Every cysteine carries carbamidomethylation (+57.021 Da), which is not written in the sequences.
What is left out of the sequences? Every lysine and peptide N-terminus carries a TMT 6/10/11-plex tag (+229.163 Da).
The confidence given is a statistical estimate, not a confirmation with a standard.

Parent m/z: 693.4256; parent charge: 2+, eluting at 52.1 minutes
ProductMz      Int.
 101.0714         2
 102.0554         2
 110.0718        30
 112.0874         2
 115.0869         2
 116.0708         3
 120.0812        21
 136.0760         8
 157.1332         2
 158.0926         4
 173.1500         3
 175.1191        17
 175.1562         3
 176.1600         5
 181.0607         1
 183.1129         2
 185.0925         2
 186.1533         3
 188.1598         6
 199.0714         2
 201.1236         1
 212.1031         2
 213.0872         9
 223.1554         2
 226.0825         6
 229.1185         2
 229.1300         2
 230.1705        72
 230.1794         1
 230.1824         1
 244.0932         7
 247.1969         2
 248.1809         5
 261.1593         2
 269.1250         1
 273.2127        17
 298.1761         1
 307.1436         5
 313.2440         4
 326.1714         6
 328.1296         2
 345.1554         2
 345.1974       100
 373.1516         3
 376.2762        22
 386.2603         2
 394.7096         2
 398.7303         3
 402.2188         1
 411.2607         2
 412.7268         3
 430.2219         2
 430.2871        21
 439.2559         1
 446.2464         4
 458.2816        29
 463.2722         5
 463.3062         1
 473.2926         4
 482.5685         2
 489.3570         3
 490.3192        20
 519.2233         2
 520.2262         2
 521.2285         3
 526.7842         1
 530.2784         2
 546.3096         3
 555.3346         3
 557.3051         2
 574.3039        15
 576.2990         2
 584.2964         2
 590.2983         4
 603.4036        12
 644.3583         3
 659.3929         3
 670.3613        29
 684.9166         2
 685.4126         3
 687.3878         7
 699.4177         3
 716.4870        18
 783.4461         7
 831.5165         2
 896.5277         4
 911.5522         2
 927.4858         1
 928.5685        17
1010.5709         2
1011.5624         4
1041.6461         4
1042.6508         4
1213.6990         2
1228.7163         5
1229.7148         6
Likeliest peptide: DLPDILNK
Estimated probability: 99%
PTMs: only the fixed ones
Elemental formula: C57[13C]8H110N12[15N]2O18
Theoretical neutral mass: 1384.8332 Da
Mass error: +2.5 ppm
Explained intensity: 58%
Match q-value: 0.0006
Protein: Ral GTPase-activating protein subunit alpha-1 (Ralgapa1, Q6GYP7)
Neutral mass: 1384.837 Da
Residues the ladder does not order: none
Fragment matches:
376.2762 → y1
490.3192 → y2
603.4036 → y3
716.4870 → y4
831.5165 → y5
928.5685 → y6
1041.6461 → y7
345.1974 → b1
458.2816 → b2
555.3346 → b3
670.3613 → b4
783.4461 → b5
896.5277 → b6
1010.5709 → b7
473.2926 → y2-NH3
430.2871 → a2
684.9166 → prec-NH3²⁺
185.0925 → PD-CO internal
201.1236 → DI-CO internal
213.0872 → PD internal
229.1185 → DI internal
326.1714 → LPD internal
439.2559 → LPDI internal
230.1705 → cleaved tag
685.4126 → prec-NH3²⁺+i
1042.6508 → y7+i

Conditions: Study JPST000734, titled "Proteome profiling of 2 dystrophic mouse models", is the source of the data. The sample analysed here came from Mus musculus. Sample details: strain: C57BL/6 background; material: tibialis anterior muscle; health: mixed: healthy and Duchenne muscular dystrophy models; multiplexed genotypes: wild type, mdx, mdx52 (3 mice each); fraction: IEF fraction 23. Proteolysis: trypsin. Mass spectrometer Q Exactive, fragmentation HCD.